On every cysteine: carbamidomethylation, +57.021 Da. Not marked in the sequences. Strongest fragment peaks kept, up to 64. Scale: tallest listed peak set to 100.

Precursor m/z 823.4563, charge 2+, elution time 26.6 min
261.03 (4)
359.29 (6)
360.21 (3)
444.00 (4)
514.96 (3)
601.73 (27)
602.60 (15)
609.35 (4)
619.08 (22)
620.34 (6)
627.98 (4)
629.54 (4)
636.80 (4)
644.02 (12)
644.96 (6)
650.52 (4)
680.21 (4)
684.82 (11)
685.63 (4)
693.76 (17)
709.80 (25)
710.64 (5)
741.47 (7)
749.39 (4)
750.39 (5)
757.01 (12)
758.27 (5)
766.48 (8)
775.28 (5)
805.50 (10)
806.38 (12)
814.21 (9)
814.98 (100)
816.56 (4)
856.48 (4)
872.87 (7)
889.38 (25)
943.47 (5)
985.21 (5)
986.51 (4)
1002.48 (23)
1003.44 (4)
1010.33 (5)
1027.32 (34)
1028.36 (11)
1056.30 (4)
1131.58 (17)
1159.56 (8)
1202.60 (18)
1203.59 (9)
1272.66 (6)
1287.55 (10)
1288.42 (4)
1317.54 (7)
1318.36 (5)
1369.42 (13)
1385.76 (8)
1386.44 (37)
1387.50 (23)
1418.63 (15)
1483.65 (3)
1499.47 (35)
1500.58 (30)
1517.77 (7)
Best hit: NLTDAEINRPYVIK
Reliability: 0.99
PTMs: none
Chemical formula: C73H120N20O23
Monoisotopic mass: 1644.8835 Da
Error: +8.8 ppm
Explained intensity: 62%
Bonds covered: 12 of 13
Protein: FeoA-like protein (C8U37_10217, A0A2T5IQ12)
Position in protein: 26-39
Residues the ladder does not order: P10-Y11
Fragment ions: b12 at 1386.44; b13 at 1499.47; b9 at 1027.32; b13 isotope at 1500.58; y10^2 at 601.73; y7 at 889.38; y12^2 at 709.80; y8 at 1002.48; b12 isotope at 1387.50; y5 at 619.08; y10 at 1202.60; b12^2 at 693.76; y9 at 1131.58; y12 at 1418.63; b12-NH3 at 1369.42; b6 at 644.02; b9 isotope at 1028.36; b11 at 1287.55; p-H2O^2 at 814.21; y10 isotope at 1203.59; y13^2 at 766.48; y11 at 1317.54; y3 at 359.29; b6 isotope at 644.96; b9-NH3 at 1010.33; y6-NH3 at 758.27; y11 isotope at 1318.36; y6 at 775.28; y8 isotope at 1003.44; b4 at 444.00; b11 isotope at 1288.42; b5 at 514.96

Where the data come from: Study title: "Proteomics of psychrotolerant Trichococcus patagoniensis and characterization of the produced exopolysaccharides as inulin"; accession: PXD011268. Organism(s): Trichococcus patagoniensis. The study examines cold adaptation in the psychrotolerant bacterium Trichococcus patagoniensis, which grows best at 30 °C but can grow below 0 °C and produces exopolysaccharide in the cold. Proteomes of cells grown at 0 °C and 30 °C were compared in quadruplicate cultures. Each sample was split into 4 gel slices, and the exopolysaccharide was characterised. Conditions of this sample: strain: DSM 18806T; material: cells; treatment: growth at 0 °C; extract: French press lysate, in-gel tryptic digest; fraction: gel slice d. Proteolysis was carried out with trypsin. How were the spectra acquired? On LTQ Orbitrap, using CID. Fragment m/z values are accurate only to about 0.5.